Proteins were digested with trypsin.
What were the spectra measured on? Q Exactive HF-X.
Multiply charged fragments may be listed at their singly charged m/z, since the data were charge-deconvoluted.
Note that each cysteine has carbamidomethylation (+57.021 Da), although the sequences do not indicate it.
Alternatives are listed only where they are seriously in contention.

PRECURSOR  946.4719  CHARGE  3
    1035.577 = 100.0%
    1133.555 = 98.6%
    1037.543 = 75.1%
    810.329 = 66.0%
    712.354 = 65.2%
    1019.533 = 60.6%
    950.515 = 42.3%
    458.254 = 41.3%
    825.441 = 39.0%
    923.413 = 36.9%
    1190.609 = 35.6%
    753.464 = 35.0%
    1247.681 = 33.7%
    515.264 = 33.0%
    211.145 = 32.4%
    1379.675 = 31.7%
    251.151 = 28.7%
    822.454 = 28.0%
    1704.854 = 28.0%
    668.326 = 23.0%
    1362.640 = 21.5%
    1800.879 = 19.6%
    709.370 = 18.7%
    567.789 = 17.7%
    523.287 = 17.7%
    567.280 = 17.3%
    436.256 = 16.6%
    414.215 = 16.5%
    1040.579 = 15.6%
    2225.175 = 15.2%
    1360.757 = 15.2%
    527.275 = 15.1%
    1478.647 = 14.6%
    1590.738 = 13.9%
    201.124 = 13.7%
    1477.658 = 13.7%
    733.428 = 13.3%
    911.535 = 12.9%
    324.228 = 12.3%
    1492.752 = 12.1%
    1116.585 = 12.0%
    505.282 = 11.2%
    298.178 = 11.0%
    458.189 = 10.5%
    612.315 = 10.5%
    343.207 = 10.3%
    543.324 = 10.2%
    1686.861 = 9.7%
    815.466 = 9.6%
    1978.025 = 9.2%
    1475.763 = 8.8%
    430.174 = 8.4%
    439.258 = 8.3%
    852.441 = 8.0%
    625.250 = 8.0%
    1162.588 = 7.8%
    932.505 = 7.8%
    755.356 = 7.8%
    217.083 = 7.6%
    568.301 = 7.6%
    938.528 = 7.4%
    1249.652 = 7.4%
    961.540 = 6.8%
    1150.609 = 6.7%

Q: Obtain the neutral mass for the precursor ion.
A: It comes to 2836.394 Da, via (m/z − 1.00728) × 3.

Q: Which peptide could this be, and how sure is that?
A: LHYTPPLQSPIIDNDPLLGQS(+79.97)PWR (0.99)

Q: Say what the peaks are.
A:
m/z 458.254: y3
m/z 625.250: y4
m/z 810.329: y6
m/z 923.413: y7
m/z 1133.555: y9
m/z 567.280: y9^2
m/z 1362.640: y11
m/z 1477.658: y12
m/z 1590.738: y13
m/z 1800.879: y15
m/z 251.151: b2
m/z 414.215: b3
m/z 515.264: b4
m/z 612.315: b5
m/z 709.370: b6
m/z 822.454: b7
m/z 950.515: b8
m/z 1037.543: b9
m/z 1247.681: b11
m/z 1360.757: b12
m/z 1704.854: b15
m/z 527.275: y4-98
m/z 712.354: y6-98
m/z 825.441: y7-98
m/z 938.528: y8-98
m/z 1035.577: y9-98
m/z 1150.609: y10-98
m/z 1379.675: y12-98
m/z 1492.752: y13-98
m/z 2225.175: y20-98
m/z 932.505: b8-18
m/z 1019.533: b9-18
m/z 1116.585: b10-18
m/z 1686.861: b15-18
m/z 211.145: int PL
m/z 298.178: int SPI
m/z 324.228: int PII
m/z 436.256: int PPLQ
m/z 439.258: int PIID
m/z 458.189: int IDND
m/z 523.287: int PPLQS
m/z 668.326: int PIIDND

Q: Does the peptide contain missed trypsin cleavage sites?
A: Zero.

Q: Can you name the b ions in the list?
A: b2, b3, b4, b5, b6, b7, b8, b9, b11, b12 and b15.